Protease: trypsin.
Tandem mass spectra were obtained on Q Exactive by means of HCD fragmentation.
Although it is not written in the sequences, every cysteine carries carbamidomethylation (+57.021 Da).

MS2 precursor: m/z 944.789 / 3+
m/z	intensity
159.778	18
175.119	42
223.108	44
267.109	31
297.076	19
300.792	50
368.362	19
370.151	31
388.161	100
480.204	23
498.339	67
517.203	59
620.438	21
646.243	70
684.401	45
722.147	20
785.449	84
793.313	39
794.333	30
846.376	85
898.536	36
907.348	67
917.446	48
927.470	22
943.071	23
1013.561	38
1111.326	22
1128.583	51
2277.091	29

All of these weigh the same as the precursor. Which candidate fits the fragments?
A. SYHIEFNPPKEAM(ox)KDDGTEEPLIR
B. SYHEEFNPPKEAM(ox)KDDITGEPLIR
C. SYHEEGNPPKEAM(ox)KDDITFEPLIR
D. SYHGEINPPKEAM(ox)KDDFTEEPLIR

SYHEEFNPPKEAM(ox)KDDITGEPLIR, choice B.

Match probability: 0.99
Assignments: [(175.119, "y1 +R"), (498.339, "y4 +PLI"), (684.401, "y6 +GE"), (785.449, "y7 +T"), (898.536, "y8 +I"), (1013.561, "y9 +D"), (1128.583, "y10 +D"), (388.161, "b3 +SYH"), (517.203, "b4 +E"), (646.243, "b5 +E"), (793.313, "b6 +F"), (907.348, "b7 +N"), (370.151, "b3-H2O"), (223.108, "a2"), (267.109, "int(HE)")]